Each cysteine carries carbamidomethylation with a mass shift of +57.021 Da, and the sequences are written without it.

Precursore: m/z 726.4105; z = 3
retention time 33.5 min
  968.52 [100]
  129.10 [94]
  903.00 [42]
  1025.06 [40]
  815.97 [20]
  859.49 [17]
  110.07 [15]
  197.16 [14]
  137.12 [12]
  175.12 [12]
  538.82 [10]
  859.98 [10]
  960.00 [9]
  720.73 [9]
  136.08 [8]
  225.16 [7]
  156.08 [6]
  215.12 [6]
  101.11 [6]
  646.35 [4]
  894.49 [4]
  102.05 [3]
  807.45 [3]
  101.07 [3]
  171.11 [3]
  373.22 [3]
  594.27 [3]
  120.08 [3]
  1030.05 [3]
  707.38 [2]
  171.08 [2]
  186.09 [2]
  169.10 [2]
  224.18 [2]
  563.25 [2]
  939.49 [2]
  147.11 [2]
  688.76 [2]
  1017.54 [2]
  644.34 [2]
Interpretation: KIMSSPLSKELRQKYNVR
Assignment confidence: confident
Error: -2.5 ppm | Matched intensity: 61% | Bond coverage: 9 of 17 | Precursor neutral mass: 2176.210 Da
Peaks accounted for: 175.12 [y1] | 807.45 [y6] | 538.82 [y8 2+] | 815.97 [y13 2+] | 859.49 [y14 2+] | 903.00 [y15 2+] | 968.52 [y16 2+] | 1025.06 [y17 2+] | 373.22 [b3] | 644.34 [b6] | 894.49 [y15-NH3 2+] | 960.00 [y16-NH3 2+] | 224.18 [b2-H2O] | 225.16 [b2-NH3] | 101.11 [a1] | 720.73 [prec-NH3 3+] | 101.07 [imm(Q)] | 102.05 [imm(E)] | 136.08 [imm(Y)]

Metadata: organism=Homo sapiens. Sample details: material: cell lysate; method: SILAC, Q Exactive; silac pair: MCF-10A vs MCF-7. The protein sample was treated with trypsin for digestion. Acquired with HCD fragmentation.